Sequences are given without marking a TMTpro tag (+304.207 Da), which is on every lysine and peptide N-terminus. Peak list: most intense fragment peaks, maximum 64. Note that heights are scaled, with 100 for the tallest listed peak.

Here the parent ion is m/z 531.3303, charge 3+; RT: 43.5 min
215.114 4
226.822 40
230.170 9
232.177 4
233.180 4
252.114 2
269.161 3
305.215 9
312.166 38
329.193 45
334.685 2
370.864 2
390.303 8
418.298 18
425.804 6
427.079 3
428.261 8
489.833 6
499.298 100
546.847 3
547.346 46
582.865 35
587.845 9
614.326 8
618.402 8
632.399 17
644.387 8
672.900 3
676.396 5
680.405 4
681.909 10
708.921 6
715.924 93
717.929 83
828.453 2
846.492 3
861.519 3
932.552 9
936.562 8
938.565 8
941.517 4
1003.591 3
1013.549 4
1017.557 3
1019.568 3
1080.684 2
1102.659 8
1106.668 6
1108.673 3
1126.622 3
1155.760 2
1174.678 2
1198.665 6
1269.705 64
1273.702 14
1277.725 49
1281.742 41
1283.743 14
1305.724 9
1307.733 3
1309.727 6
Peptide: IKQDAVPGR
Confidence in the match: secure
PTMs: only the fixed ones
Mass error: -0.8 ppm
Bonds covered: 6 of 8
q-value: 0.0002
Organism: Bdellovibrio bacteriovorus
Measured neutral mass: 1590.969 Da
Stretches of unproven order: P7-R9
Fragment ions:
215.114 4 y2-NH3
226.822 40 ?
230.170 9 ?
232.177 4 ?
233.180 4 ?
252.114 2 ?
269.161 3 ?
305.215 9 cleaved tag
312.166 38 y3-NH3
329.193 45 y3
334.685 2 ?
370.864 2 ?
390.303 8 a1
418.298 18 b1
425.804 6 b2++
427.079 3 ?
428.261 8 y4
489.833 6 b3++
499.298 100 y5
546.847 3 ?
547.346 46 b4++
582.865 35 b5++
587.845 9 y8++
614.326 8 y6
618.402 8 ?
632.399 17 b6++
644.387 8 ?
672.900 3 ?
676.396 5 int(KQD)
680.405 4 ?
681.909 10 ?
708.921 6 ?
715.924 93 ?
717.929 83 ?
828.453 2 ?
846.492 3 ?
861.519 3 ?
932.552 9 ?
936.562 8 ?
938.565 8 ?
941.517 4 ?
1003.591 3 ?
1013.549 4 ?
1017.557 3 ?
1019.568 3 ?
1080.684 2 ?
1102.659 8 ?
1106.668 6 ?
1108.673 3 ?
1126.622 3 ?
1155.760 2 ?
1174.678 2 y8
1198.665 6 ?
1269.705 64 ?
1273.702 14 ?
1277.725 49 ?
1281.742 41 ?
1283.743 14 ?
1305.724 9 ?
1307.733 3 ?
1309.727 6 ?

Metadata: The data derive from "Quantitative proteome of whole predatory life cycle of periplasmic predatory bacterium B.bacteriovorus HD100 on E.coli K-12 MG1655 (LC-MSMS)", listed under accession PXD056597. Sample species: Bdellovibrio bacteriovorus HD100. Experimental condition: strain: HD100 and K-12 MG1655; material: cell pellet; genotype: wild type; medium: Ca/HEPES buffer. Digestion was done with trypsin. Acquisition instrument: Orbitrap Fusion Lumos.